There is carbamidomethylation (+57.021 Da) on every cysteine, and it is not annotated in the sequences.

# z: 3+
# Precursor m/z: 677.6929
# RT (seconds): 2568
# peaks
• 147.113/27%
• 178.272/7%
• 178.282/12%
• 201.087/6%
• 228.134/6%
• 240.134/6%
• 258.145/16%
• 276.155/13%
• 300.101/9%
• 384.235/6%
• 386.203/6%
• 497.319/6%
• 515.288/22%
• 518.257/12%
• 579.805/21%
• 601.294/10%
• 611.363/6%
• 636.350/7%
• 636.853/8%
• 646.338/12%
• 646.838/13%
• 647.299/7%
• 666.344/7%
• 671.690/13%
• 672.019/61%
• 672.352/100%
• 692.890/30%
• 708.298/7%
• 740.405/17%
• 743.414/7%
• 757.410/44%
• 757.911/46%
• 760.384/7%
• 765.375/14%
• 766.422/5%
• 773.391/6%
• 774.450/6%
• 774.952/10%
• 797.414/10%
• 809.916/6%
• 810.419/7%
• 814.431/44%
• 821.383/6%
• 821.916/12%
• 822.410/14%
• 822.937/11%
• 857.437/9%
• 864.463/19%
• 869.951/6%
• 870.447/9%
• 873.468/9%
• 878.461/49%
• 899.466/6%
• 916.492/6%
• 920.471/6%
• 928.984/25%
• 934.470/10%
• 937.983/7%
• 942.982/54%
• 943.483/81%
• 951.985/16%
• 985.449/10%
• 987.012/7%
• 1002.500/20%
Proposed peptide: RNLLNEFDRIIENQEK (99%)
Formula: C87H143N27O29; Calculated monoisotopic mass: 2030.0545 Da; Precursor mass error: +1.2 ppm; Explained intensity: 76%; Backbone bonds with an ion: 13 of 15; From protein: Breast cancer type 2 susceptibility protein (BRCA2, P51587); Location: 2287-2302; Protein's organism: Homo sapiens; Residues whose order the peaks leave open: N2-L3, F7-D8
Explained peaks:
672.352 prec-NH3(3+) M+1
943.483 b15(2+) M+1
672.019 prec-NH3(3+)
942.982 b15(2+)
878.461 b14(2+)
757.911 b12(2+) M+1
757.410 b12(2+)
814.431 b13(2+)
692.890 b11(2+)
147.113 y1
928.984 y15-H2O(2+)
515.288 y8(2+)
579.805 b9(2+)
1002.500 b8
740.405 b6
258.145 y2-H2O
671.690 prec-H2O(3+)
646.838 y10(2+) M+1
276.155 y2
518.257 y4
646.338 y10(2+)
934.470 b15-NH3(2+)
870.447 b7-NH3
873.468 y7
636.853 b10(2+) M+1
636.350 b10(2+)
937.983 y15(2+)
760.384 y6
647.299 y5
228.134 internal-NL
497.319 b4
386.203 y3-H2O
869.951 b14-NH3(2+)
384.235 b3
611.363 b5

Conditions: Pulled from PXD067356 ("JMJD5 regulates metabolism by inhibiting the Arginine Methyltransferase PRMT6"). The study covers Homo sapiens and Mus musculus. Experimental condition: genotype: JMJD5 wild type. The protease here was trypsin. Fragmentation: HCD; instrument: Orbitrap Fusion Lumos.